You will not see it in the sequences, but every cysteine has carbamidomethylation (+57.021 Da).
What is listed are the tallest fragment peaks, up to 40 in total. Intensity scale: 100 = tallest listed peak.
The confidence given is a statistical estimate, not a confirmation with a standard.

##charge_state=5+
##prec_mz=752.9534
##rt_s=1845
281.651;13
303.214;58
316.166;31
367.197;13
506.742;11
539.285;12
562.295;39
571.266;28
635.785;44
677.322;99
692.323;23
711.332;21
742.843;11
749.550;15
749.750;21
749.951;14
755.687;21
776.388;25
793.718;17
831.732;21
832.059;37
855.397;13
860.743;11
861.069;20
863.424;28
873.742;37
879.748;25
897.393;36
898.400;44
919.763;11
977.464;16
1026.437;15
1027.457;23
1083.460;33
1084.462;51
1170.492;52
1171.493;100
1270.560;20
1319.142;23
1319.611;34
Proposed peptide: RPLGFGSCHEELYSSRPYGALDSGFNSVDSGDKR (confidence 90%)
Chemical formula: C161H242N48O55S
Theoretical neutral mass: 3759.7336 Da
Matched intensity: 46%
Cleavages seen: 14 of 33
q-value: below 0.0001
Source protein: DISP complex protein LRCH3 (LRCH3, Q96II8)
Order taken from the database: R1-H9, Y13-A20, L21-D22, S30-D32, K33-R34
Peak assignments: y6 677.322; y2 303.214; b11 2+ 635.785; y5 562.295; b10 2+ 571.266; y8 863.424; b24 3+ 879.748; y7 776.388; b12 2+ 692.323; b20 3+ 755.687; b22 3+ 831.732; precursor-NH3 5+ isotope 749.750; b11 1270.560; y9 977.464; precursor-NH3 5+ 749.550; precursor-NH3 5+ 2nd isotope 749.951; y5 2+ 281.651; b23 3+ 860.743; b9 2+ 506.742

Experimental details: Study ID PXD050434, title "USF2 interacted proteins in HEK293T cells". Material from Homo sapiens was analysed. Experimental condition: strain: HEK293T; material: cells; genotype: overexpression of GFP-USF2; treatment: GFP-Trap pull-down (bait GFP-USF2); extract: GFP-Trap eluate. enzyme=trypsin. The fragmentation method was HCD, and the measurements were made on Orbitrap Exploris 240.